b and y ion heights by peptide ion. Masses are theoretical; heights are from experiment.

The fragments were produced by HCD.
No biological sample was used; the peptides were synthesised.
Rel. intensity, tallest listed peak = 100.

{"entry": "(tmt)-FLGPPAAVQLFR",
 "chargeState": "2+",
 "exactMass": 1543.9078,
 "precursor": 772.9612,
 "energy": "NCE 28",
 "peak_list": [[175.119, 21, "y1"], [377.239, 89, "b1"], [435.271, 4, "y3"], [490.323, 100, "b2"], [499.793, 10, "y9++"], [547.344, 82, "b3"], [563.330, 6, "y4"], [644.397, 4, "b4"], [733.436, 5, "y6"], [812.487, 7, "b6"], [883.524, 19, "b7"], [901.525, 13, "y8"], [982.592, 18, "b8"], [998.578, 70, "y9"], [1055.600, 93, "y10"], [1110.651, 11, "b9"], [1168.684, 57, "y11"], [1223.735, 9, "b10"], [1370.803, 12, "b11"]]}

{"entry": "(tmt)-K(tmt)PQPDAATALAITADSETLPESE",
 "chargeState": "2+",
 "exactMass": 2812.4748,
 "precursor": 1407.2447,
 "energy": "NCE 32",
 "peak_list": [[235.092, 5, "y2"], [461.188, 82, "y4"], [574.272, 12, "y5"], [587.428, 43, "b1"], [761.953, 100, "b11++"], [812.539, 17, "b3"], [818.495, 52, "b12++"], [869.019, 25, "b13++"], [962.051, 48, "b15++"], [1005.567, 12, "b16++"], [1024.619, 19, "b5"], [1070.089, 33, "b17++"], [1095.656, 4, "b6"], [1120.612, 40, "b18++"], [1166.693, 7, "b7"], [1177.154, 17, "b19++"], [1267.741, 4, "b8"], [1338.778, 7, "b9"], [1451.862, 11, "b10"], [1522.899, 12, "b11"], [1635.983, 10, "b12"]]}

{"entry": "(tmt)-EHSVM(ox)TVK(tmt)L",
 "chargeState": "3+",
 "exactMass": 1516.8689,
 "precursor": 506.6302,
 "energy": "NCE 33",
 "peak_list": [[132.102, 2, "y1"], [248.639, 17, "b2++"], [292.156, 55, "b3++"], [341.690, 38, "b4++"], [359.213, 8, "b1"], [415.207, 68, "b5++"], [418.759, 6, "y5++"], [465.731, 15, "b6++"], [489.360, 100, "y2"], [496.272, 33, "b2"], [515.265, 3, "b7++"], [583.304, 40, "b3"], [588.428, 38, "y3"], [682.372, 28, "b4"], [689.476, 55, "y4"], [829.408, 3, "b5"], [836.511, 19, "y5"]]}

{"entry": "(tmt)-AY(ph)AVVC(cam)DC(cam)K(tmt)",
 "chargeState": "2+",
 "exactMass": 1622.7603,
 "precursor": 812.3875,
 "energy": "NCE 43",
 "peak_list": [[301.207, 75, "b1"], [376.276, 37, "y1"], [536.306, 100, "y2"], [544.237, 56, "b2"], [615.274, 81, "b3"], [651.333, 20, "y3"], [714.343, 67, "b4"], [811.364, 37, "y4"], [813.411, 24, "b5"], [910.432, 23, "y5"], [973.442, 3, "b6"], [1009.501, 12, "y6"], [1080.538, 6, "y7"], [1088.469, 13, "b7"]]}

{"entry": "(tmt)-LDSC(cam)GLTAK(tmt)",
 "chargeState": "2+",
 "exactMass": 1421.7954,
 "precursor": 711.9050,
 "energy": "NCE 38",
 "peak_list": [[343.254, 39, "b1"], [376.276, 62, "y1"], [447.313, 38, "y2"], [458.281, 100, "b2"], [545.313, 14, "b3"], [548.361, 39, "y3"], [661.445, 8, "y4"], [705.344, 14, "b4"], [718.466, 21, "y5"], [762.365, 24, "b5"], [875.449, 22, "b6"], [878.497, 10, "y6"], [965.529, 32, "y7"], [976.497, 17, "b7"], [1047.534, 9, "b8"], [1080.556, 16, "y8"]]}

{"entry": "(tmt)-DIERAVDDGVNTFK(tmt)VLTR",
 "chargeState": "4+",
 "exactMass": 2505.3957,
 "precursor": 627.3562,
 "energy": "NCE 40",
 "peak_list": [[175.119, 55, "y1"], [276.167, 7, "y2"], [345.197, 33, "b1"], [372.216, 32, "b4++"], [389.251, 7, "y3"], [407.735, 7, "b5++"], [423.292, 4, "y5++"], [457.269, 7, "b6++"], [458.281, 26, "b2"], [488.319, 9, "y4"], [496.826, 7, "y6++"], [514.782, 73, "b7++"], [547.350, 6, "y7++"], [572.296, 100, "b8++"], [587.324, 23, "b3"], [600.807, 34, "b9++"], [604.372, 26, "y8++"], [640.700, 12, "y15+++"], [650.341, 21, "b10++"], [653.906, 3, "y9++"], [673.702, 29, "b14+++"], [682.417, 57, "y10++"], [706.725, 14, "b15+++"], [707.362, 26, "b11++"], [721.409, 21, "y17+++"], [739.930, 35, "y11++"], [744.419, 8, "b16+++"], [757.886, 8, "b12++"], [778.102, 13, "b17+++"], [797.444, 48, "y12++"], [831.420, 5, "b13++"], [845.577, 4, "y5"], [846.978, 7, "y13++"], [882.496, 7, "y14++"], [992.645, 2, "y6"], [1207.736, 8, "y8"]]}

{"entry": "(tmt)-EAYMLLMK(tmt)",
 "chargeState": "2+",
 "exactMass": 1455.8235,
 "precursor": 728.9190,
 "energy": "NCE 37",
 "peak_list": [[359.213, 69, "b1"], [376.276, 68, "y1"], [430.250, 61, "b2"], [507.316, 68, "y2"], [593.313, 80, "b3"], [620.400, 61, "y3"], [724.354, 100, "b4"], [733.484, 45, "y4"], [837.438, 94, "b5"], [864.525, 40, "y5"], [950.522, 70, "b6"], [1027.588, 32, "y6"], [1081.562, 19, "b7"], [1098.625, 36, "y7"]]}

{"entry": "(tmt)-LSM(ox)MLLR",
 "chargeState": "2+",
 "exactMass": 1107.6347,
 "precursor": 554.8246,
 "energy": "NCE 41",
 "peak_list": [[175.119, 100, "y1"], [288.203, 8, "y2"], [343.254, 22, "b1"], [401.287, 5, "y3"], [430.286, 15, "b2"], [532.328, 11, "y4"], [577.322, 17, "b3"], [708.362, 12, "b4"], [821.446, 3, "b5"]]}

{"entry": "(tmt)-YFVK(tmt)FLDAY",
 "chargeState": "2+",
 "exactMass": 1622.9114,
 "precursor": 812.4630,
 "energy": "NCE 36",
 "peak_list": [[182.081, 2, "y1"], [393.234, 18, "b1"], [498.818, 18, "b4++"], [540.302, 18, "b2"], [572.352, 21, "b5++"], [628.894, 13, "b6++"], [639.370, 17, "b3"], [686.407, 100, "b7++"], [721.926, 11, "b8++"], [985.556, 15, "y6"], [996.628, 1, "b4"], [1084.624, 5, "y7"], [1231.692, 9, "y8"]]}

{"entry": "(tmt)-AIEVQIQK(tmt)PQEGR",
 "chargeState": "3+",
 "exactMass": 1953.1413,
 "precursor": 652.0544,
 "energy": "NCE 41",
 "peak_list": [[175.119, 20, "y1"], [232.140, 48, "y2"], [301.207, 57, "b1"], [361.183, 8, "y3"], [414.291, 38, "b2"], [472.280, 4, "y6++"], [489.242, 4, "y4"], [536.309, 4, "y7++"], [543.334, 100, "b3"], [586.294, 65, "y5"], [592.851, 6, "y8++"], [642.402, 48, "b4"], [656.880, 6, "y9++"], [684.934, 15, "b8++"], [706.415, 8, "y10++"], [770.461, 51, "b5"], [770.936, 9, "y11++"], [797.490, 2, "b10++"], [827.478, 8, "y12++"], [862.011, 2, "b11++"], [883.545, 19, "b6"], [890.522, 11, "b12++"], [943.552, 11, "y6"], [1011.604, 17, "b7"], [1071.611, 14, "y7"], [1184.695, 13, "y8"], [1312.753, 10, "y9"], [1411.822, 6, "y10"], [1540.865, 5, "y11"]]}

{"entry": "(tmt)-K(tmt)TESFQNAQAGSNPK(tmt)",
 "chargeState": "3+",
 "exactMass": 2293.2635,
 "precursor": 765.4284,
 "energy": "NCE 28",
 "peak_list": [[237.168, 1, "y2++"], [294.189, 1, "y3++"], [294.218, 1, "b1++"], [376.276, 6, "y1"], [401.735, 2, "y6++"], [409.263, 6, "b3++"], [452.779, 3, "b4++"], [465.764, 5, "y7++"], [473.328, 61, "y2"], [501.283, 1, "y8++"], [526.313, 5, "b5++"], [587.371, 13, "y3"], [590.342, 19, "b6++"], [622.333, 1, "y10++"], [647.364, 39, "b7++"], [674.403, 13, "y4"], [682.882, 59, "b8++"], [731.425, 56, "y5"], [746.912, 100, "b9++"], [782.430, 71, "b10++"], [802.462, 43, "y6"], [810.941, 20, "b11++"], [817.518, 2, "b3"], [854.457, 15, "b12++"], [904.550, 2, "b4"], [911.478, 29, "b13++"], [930.521, 13, "y7"], [1001.558, 5, "y8"], [1051.619, 3, "b5"], [1115.601, 4, "y9"], [1179.677, 4, "b6"], [1293.720, 2, "b7"], [1364.757, 3, "b8"]]}